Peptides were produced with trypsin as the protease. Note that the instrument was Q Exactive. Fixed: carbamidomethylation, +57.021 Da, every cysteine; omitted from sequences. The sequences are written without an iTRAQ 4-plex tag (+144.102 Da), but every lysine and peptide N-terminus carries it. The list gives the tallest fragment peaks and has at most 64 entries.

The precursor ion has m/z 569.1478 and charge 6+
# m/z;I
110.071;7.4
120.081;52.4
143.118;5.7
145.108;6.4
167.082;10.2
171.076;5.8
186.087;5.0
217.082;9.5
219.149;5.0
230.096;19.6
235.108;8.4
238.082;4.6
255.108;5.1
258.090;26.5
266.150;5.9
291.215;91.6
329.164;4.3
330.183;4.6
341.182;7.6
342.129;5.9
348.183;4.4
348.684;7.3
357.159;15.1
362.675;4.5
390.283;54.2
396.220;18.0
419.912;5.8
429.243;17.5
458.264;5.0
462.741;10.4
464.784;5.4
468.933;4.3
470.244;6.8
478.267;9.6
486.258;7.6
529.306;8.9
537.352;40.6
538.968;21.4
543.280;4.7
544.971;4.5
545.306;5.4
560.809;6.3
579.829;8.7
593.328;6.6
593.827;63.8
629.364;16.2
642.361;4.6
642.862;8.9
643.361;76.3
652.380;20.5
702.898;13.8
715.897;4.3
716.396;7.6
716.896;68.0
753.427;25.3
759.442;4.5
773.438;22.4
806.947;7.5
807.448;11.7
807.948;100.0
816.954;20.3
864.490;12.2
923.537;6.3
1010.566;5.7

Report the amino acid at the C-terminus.
K = lysine.

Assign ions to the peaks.
y1 = 291.215, y2 = 390.283, y3 = 537.352, y4 = 652.380, y5 = 753.427, y7 = 923.537, y8 = 1010.566, b3 = 486.258, b4 = 543.280, b6++ = 464.784, b7++ = 529.306, b8++ = 593.827, b8+++ = 396.220, b9++ = 643.361, b9+++ = 429.243, b10++ = 716.896, b10+++ = 478.267, b11++ = 773.438, b12++ = 816.954, b12+++ = 544.971, y9-H2O++ = 560.809, b12-H2O++ = 807.948, b13-H2O++ = 864.490, a3 = 458.264, int(GQ) = 186.087, int(TD) = 217.082, int(PC-CO) = 230.096, int(PC) = 258.090, int(PCV) = 357.159, int(IPCV) = 470.244, imm. H = 110.071, imm. F = 120.081, cleaved tag = 145.108, b12+++ M+1 = 545.306

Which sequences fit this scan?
{"GFHGIKEEVFLSIPCVLGQSGITDFVK": 0.99}

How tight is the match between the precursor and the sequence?
Referenced to the computed m/z of 569.1486, the error is -1.5 ppm.